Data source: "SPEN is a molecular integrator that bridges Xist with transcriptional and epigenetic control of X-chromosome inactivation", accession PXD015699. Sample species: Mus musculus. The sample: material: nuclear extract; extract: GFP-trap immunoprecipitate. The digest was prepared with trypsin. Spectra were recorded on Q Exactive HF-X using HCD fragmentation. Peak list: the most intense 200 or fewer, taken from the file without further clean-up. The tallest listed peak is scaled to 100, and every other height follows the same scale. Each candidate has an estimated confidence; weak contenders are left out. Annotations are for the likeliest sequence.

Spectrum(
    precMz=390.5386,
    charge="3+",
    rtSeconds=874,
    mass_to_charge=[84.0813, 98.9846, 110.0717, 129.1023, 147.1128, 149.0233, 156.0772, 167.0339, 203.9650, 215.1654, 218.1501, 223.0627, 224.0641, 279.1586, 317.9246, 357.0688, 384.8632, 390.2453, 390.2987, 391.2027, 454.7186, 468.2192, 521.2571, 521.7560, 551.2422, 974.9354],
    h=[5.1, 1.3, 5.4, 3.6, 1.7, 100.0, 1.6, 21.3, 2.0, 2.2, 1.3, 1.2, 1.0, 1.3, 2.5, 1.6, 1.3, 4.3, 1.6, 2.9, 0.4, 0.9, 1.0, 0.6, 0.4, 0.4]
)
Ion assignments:
y1: 147.1128
y2: 218.1501
y9 2+: 521.2571
y1-H2O: 129.1023
b8-NH3 2+: 468.2192
precursor-NH3 3+: 384.8632
immonium K-NH3: 84.0813
immonium H: 110.0717
y9 2+ M+1: 521.7560
Interpretation: KGRDQTHEAK
Posterior probability: 60%